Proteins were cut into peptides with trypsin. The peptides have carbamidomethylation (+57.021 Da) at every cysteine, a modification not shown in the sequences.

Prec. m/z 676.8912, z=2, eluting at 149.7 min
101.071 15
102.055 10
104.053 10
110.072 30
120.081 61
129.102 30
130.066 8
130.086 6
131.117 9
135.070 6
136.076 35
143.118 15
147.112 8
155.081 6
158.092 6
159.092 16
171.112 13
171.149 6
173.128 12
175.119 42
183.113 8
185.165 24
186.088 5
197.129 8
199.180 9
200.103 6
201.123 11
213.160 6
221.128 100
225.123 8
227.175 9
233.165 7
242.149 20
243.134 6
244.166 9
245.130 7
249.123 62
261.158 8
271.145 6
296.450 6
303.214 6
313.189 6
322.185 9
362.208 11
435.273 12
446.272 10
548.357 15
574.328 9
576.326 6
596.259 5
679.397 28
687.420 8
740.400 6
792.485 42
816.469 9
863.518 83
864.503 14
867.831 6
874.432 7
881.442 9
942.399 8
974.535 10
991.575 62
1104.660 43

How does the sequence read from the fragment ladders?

Precursor m/z = 676.8912, charge = 2+, neutral mass = 1351.768 Da.

Series: y; read from: C-terminus; start: water plus a proton (19.018):
y1 175.119: +156.101 = R
y2 322.185: +147.066 = F
y3 435.273: +113.088 = L/I
y4 548.357: +113.084 = L/I
y5 679.397: +131.040 = M
y6 792.485: +113.088 = L/I
y7 863.518: +71.033 = A
y8 991.575: +128.057 = Q
y9 1104.660: +113.085 = L/I
Mass difference, last y ion to MH+: 248.12 = a gap that may be F + T (this step gives no order)

b series, reading in from the N-terminus, initial value a proton (1.007):
b2 249.123: +248.116 = a gap that may be F + T (this step gives no order)
b3 362.208: +113.085 = L/I

Partial sequence: {248.116}LQALMLLFR. I and L are not distinguished.

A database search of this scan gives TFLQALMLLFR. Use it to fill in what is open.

248.116: TF, 248.116 by calculation
Calculated mass 1351.769 Da; observed 1351.768 Da.

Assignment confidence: 0.99
Fragment ions: 175.12 [y1]; 322.19 [y2]; 435.27 [y3]; 548.36 [y4]; 679.40 [y5]; 792.49 [y6]; 863.52 [y7]; 991.58 [y8]; 1104.66 [y9]; 249.12 [b2]; 362.21 [b3]; 158.09 [y1-NH3]; 221.13 [a2]; 199.18 [internal-LL-CO]; 200.10 [internal-QA]; 227.18 [internal-LL]; 233.17 [internal-FL-CO]; 242.15 [internal-LQ]; 261.16 [internal-FL]; 313.19 [internal-LQA]; 101.07 [imm Q]; 104.05 [imm M]; 120.08 [imm F]